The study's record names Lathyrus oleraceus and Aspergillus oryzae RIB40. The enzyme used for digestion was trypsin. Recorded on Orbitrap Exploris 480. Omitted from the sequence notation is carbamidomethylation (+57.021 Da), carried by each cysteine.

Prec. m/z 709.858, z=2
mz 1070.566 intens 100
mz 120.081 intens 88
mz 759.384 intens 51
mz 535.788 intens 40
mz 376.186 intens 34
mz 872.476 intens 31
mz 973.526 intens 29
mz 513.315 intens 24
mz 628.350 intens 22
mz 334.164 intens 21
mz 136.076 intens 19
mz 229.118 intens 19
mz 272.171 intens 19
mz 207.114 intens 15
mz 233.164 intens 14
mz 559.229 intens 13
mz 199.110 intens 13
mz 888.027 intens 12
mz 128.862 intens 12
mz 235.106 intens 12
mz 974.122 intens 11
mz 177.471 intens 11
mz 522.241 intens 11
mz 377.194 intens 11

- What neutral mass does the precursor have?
  1417.701 Da, i.e. (m/z − 1.00728) × 2.

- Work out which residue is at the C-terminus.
  R = arginine.

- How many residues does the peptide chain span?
  12 residues.

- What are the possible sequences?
  FSNPTIMDQLPR, almost certain

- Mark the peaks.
    120.081 immonium F
  199.110 int PT
  207.114 a2
  235.106 b2
  272.171 y2
  513.315 y4
  535.788 y9++
  628.350 y5
  759.384 y6
  872.476 y7
  973.526 y8
  1070.566 y9

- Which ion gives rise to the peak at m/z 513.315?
  Assignment for m/z 513.315: y4, i.e. the last 4 residues (QLPR), charge 1+.

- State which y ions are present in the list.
  y2, y4, y5, y6, y7, y8 and y9.

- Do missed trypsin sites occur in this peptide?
  Count: 0.

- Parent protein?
  Mannitol 2-dehydrogenase (AO090011000230, Q2U100, Aspergillus oryzae), residues 374 to 385.